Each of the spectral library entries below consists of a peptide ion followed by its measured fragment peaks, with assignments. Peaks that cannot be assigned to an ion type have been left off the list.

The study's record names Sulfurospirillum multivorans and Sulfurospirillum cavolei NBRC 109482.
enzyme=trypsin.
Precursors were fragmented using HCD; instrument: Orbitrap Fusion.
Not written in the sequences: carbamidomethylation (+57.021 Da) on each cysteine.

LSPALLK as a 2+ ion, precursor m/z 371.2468
129.102 (39%) [y1-18]; 130.086 (17%) [y1-17]; 141.102 (17%) [internal PA-28]; 147.113 (36%) [y1]; 157.097 (3%) [internal SP-28]
157.134 (6%) [internal AL-28]; 167.082 (3%) [internal SP-18]; 169.097 (67%) [internal PA]; 173.128 (74%) [a2]; 185.092 (3%) [internal SP]
185.129 (9%) [internal AL]; 199.181 (6%) [internal LL-28]; 201.123 (29%) [b2]; 227.175 (3%) [internal LL]; 238.119 (3%) [internal SPA-18]
242.186 (6%) [y2-18]; 256.129 (18%) [internal SPA]; 260.197 (37%) [y2]; 271.189 (44%) [y5(2+)]; 282.181 (100%) [internal PAL]
298.212 (2%) [internal ALL]; 341.218 (7%) [a4]; 351.203 (3%) [b4-18]; 369.213 (15%) [b4]; 373.281 (26%) [y3]
395.265 (16%) [internal PALL]; 444.318 (35%) [y4]; 454.303 (4%) [a5]; 464.287 (2%) [b5-18]; 482.298 (5%) [b5]
541.371 (63%) [y5]; 628.404 (20%) [y6]
Certainty: near certain

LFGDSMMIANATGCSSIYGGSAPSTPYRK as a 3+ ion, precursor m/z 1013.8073
120.081 (49%) [F immonium]; 129.102 (8%) [y1-18]; 136.076 (10%) [Y immonium]; 219.080 (7%) [internal SM]; 233.165 (87%) [a2]
260.088 (14%) [internal GDS]; 261.160 (32%) [b2]; 318.181 (8%) [b3]; 320.124 (16%) [internal FGD]; 350.120 (11%) [internal SMM]
407.156 (6%) [internal FGDS]; 424.735 (10%) [y7(2+)]; 433.208 (16%) [b4]; 560.791 (7%) [y11(2+)]; 563.330 (36%) [y4]
633.270 (7%) [b6-18]; 642.323 (15%) [y12(2+)]; 651.281 (11%) [b6]; 664.378 (6%) [y5]; 751.408 (6%) [y6]
764.311 (7%) [b7-18]; 782.322 (18%) [b7]; 848.463 (73%) [y7]; 877.397 (7%) [b8-18]; 894.423 (12%) [y17(2+)]
895.410 (10%) [b8]; 919.500 (20%) [y8]; 944.947 (23%) [y18(2+)]; 980.466 (20%) [y19(2+)]; 1006.534 (9%) [y9]
1037.487 (45%) [y20(2+)]; 1063.554 (15%) [y10]; 1064.001 (6%) [y21-18(2+)]; 1073.006 (100%) [y21(2+)]; 1120.576 (54%) [y11]
1129.548 (59%) [y22(2+)]; 1195.068 (48%) [y23(2+)]; 1260.588 (17%) [y24(2+)]; 1283.638 (44%) [y12]; 1304.103 (18%) [y25(2+)]
1381.620 (9%) [y27-17(2+)]; 1390.129 (41%) [y27(2+)]; 1396.728 (6%) [y13]; 1483.755 (8%) [y14]; 1570.786 (6%) [y15]
Certainty: near certain

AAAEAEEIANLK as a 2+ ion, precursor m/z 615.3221
129.102 (5%) [y1-18]; 130.086 (3%) [y1-17]; 143.082 (74%) [b2]; 147.113 (10%) [y1]; 173.092 (22%) [internal AE-28]
183.076 (4%) [internal AE-18]; 201.087 (56%) [internal AE]; 214.119 (46%) [b3]; 254.114 (3%) [internal AAE-18]; 259.092 (4%) [internal EE]
260.197 (10%) [y2]; 272.124 (30%) [internal AAE]; 299.171 (5%) [internal IAN]; 312.119 (4%) [internal EAE-18]; 315.166 (12%) [a4]
325.151 (5%) [b4-18]; 330.129 (9%) [internal EAE]; 343.161 (22%) [b4]; 357.213 (6%) [y3-17]; 374.240 (22%) [y3]
386.203 (3%) [a5]; 401.167 (6%) [internal AEAE]; 414.198 (6%) [b5]; 428.250 (5%) [y4-17]; 443.214 (3%) [internal AEEI]
445.277 (39%) [y4]; 543.241 (3%) [b6]; 558.361 (28%) [y5]; 669.394 (4%) [y6-18]; 672.284 (4%) [b7]
687.404 (39%) [y6]; 798.436 (7%) [y7-18]; 816.447 (57%) [y7]; 869.474 (3%) [y8-18]; 887.484 (100%) [y8]
998.516 (11%) [y9-18]; 1016.526 (36%) [y9]; 1087.564 (29%) [y10]
Certainty: near certain

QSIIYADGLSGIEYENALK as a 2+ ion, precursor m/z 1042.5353
129.102 (51%) [y1-18]; 130.086 (17%) [y1-17]; 136.076 (29%) [Y immonium]; 147.113 (36%) [y1]; 198.087 (22%) [b2-18]
216.098 (52%) [b2]; 258.145 (18%) [internal GLS]; 260.197 (17%) [y2]; 301.187 (22%) [a3]; 311.171 (70%) [b3-18]
329.182 (100%) [b3]; 424.255 (21%) [b4-18]; 425.239 (45%) [b4-17]; 442.267 (20%) [b4]; 445.277 (27%) [y4]
737.384 (34%) [y6]; 831.387 (16%) [b8-17]; 866.427 (30%) [y7]; 1033.527 (18%) [parent-18(2+)]; 1036.531 (41%) [y9]
1123.563 (72%) [y10]; 1293.669 (52%) [y12]; 1408.697 (38%) [y13]; 1479.736 (46%) [y14]; 1642.796 (41%) [y15]
Certainty: near certain